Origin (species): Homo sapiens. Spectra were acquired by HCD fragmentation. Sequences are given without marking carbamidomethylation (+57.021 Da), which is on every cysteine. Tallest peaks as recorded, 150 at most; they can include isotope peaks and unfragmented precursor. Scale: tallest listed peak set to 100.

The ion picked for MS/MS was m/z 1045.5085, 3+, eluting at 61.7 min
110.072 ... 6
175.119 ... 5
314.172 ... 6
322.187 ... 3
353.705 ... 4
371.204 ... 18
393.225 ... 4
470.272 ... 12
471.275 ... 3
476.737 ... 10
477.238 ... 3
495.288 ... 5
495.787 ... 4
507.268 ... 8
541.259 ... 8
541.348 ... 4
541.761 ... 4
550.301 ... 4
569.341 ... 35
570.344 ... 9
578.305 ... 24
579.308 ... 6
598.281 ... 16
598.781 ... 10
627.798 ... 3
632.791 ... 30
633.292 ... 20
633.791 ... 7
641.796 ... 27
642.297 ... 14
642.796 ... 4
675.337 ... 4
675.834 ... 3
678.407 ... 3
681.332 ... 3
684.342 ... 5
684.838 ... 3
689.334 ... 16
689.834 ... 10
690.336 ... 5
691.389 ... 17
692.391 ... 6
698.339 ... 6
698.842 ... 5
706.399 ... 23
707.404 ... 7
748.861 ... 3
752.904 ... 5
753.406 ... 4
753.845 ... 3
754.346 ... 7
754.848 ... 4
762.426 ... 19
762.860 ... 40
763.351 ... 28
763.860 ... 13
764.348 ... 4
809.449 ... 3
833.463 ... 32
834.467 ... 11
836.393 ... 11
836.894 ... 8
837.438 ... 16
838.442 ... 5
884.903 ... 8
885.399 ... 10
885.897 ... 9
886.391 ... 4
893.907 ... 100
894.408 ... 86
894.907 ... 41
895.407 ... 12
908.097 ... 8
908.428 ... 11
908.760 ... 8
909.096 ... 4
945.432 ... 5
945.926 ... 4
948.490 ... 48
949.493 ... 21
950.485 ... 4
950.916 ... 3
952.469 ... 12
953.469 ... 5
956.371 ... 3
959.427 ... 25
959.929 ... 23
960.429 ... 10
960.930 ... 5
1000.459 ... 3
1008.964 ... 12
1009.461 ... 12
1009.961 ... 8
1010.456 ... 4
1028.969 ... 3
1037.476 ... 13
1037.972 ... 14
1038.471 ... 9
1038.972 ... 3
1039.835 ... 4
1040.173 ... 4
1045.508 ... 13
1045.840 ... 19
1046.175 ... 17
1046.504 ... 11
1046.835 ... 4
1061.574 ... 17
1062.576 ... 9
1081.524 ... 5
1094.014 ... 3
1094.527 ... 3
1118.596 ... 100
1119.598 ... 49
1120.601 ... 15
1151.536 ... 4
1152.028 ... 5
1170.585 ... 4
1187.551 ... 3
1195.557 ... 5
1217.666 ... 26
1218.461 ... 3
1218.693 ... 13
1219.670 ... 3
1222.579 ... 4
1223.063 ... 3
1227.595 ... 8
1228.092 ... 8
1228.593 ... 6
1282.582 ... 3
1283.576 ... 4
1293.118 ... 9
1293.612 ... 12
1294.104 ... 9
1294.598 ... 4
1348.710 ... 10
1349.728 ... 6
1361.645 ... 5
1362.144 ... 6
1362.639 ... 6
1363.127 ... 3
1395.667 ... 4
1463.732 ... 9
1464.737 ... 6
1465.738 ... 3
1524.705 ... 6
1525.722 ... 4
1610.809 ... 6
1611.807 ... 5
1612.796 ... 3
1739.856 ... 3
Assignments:
| m/z | ion |
|---|---|
| 110.072 | imm H |
| 175.119 | y1+ |
| 314.172 | int VDV |
| 322.187 | y2+ |
| 353.705 | b6++ |
| 371.204 | b3+ |
| 393.225 | y3+ |
| 470.272 | b4+ |
| 471.275 | b4+ isotope |
| 476.737 | b8++ |
| 477.238 | int SLEF |
| 507.268 | y4+ |
| 541.259 | b9++ |
| 541.348 | a5+ |
| 541.761 | b9++ isotope |
| 569.341 | b5+ |
| 570.344 | b5+ isotope |
| 578.305 | y5+ |
| 579.308 | y5+ isotope |
| 598.281 | b10++ |
| 598.781 | b10++ isotope |
| 632.791 | b11-H2O++ |
| 633.292 | b11-H2O++ isotope |
| 633.791 | b11-H2O++ 2nd isotope |
| 641.796 | b11++ |
| 642.297 | b11++ isotope |
| 642.796 | b11++ 2nd isotope |
| 678.407 | a6+ |
| 689.334 | b12-H2O++ |
| 689.834 | b12-H2O++ isotope |
| 690.336 | b12-H2O++ 2nd isotope |
| 691.389 | y6+ |
| 692.391 | y6+ isotope |
| 698.339 | b12++ |
| 698.842 | b12++ isotope |
| 706.399 | b6+ |
| 707.404 | b6+ isotope |
| 754.346 | b13-NH3++ |
| 754.848 | b13-NH3++ isotope |
| 762.426 | y7+ |
| 762.860 | b13++ |
| 809.449 | a7+ |
| 833.463 | y8+ |
| 834.467 | y8+ isotope |
| 836.393 | b14++ |
| 836.894 | b14++ isotope |
| 837.438 | b7+ |
| 838.442 | b7+ isotope |
| 884.903 | b15-H2O++ |
| 885.399 | b15-NH3++ |
| 885.897 | b15-NH3++ isotope |
| 886.391 | b15-NH3++ 2nd isotope |
| 893.907 | b15++ |
| 894.408 | b15++ isotope |
| 894.907 | b15++ 2nd isotope |
| 895.407 | b15++ 3rd isotope |
| 948.490 | y9+ |
| 949.493 | y9+ isotope |
| 950.916 | b16-NH3++ |
| 952.469 | b8+ |
| 953.469 | b8+ isotope |
| 959.427 | b16++ |
| 959.929 | b16++ isotope |
| 960.429 | b16++ 2nd isotope |
| 960.930 | b16++ 3rd isotope |
| 1008.964 | b17++ |
| 1009.461 | b17++ isotope |
| 1009.961 | b17++ 2nd isotope |
| 1010.456 | b17++ 3rd isotope |
| 1028.969 | b18-NH3++ |
| 1037.476 | b18++ |
| 1037.972 | b18++ isotope |
| 1038.471 | b18++ 2nd isotope |
| 1038.972 | b18++ 3rd isotope |
| 1045.508 | p+++ |
| 1045.840 | p+++ isotope |
| 1046.175 | p+++ 2nd isotope |
| 1046.504 | p+++ 3rd isotope |
| 1061.574 | y10+ |
| 1062.576 | y10+ isotope |
| 1094.014 | b19++ |
| 1118.596 | y11+ |
| 1119.598 | y11+ isotope |
| 1120.601 | y11+ 2nd isotope |
| 1151.536 | b20++ |
| 1152.028 | b20++ isotope |
| 1195.557 | b10+ |
| 1217.666 | y12+ |
| 1282.582 | b11+ |
| 1283.576 | b11+ isotope |
| 1348.710 | y13+ |
| 1395.667 | b12+ |
| 1463.732 | y14+ |
| 1464.737 | y14+ isotope |
| 1465.738 | y14+ 2nd isotope |
| 1524.705 | b13+ |
| 1610.809 | y15+ |
| 1611.807 | y15+ isotope |
| 1739.856 | y16+ |
Plausible peptides:
* RVDVVHMDENSLEFDMVGIDAAIANAFR, confident, 99%
Theoretical neutral mass: 3133.4961 Da
Precursor error: +2.4 ppm
From protein: DNA-directed RNA polymerases I and III subunit RPAC1 (POLR1C, O15160)
Protein's organism: Homo sapiens
Precursor neutral mass: 3133.504 Da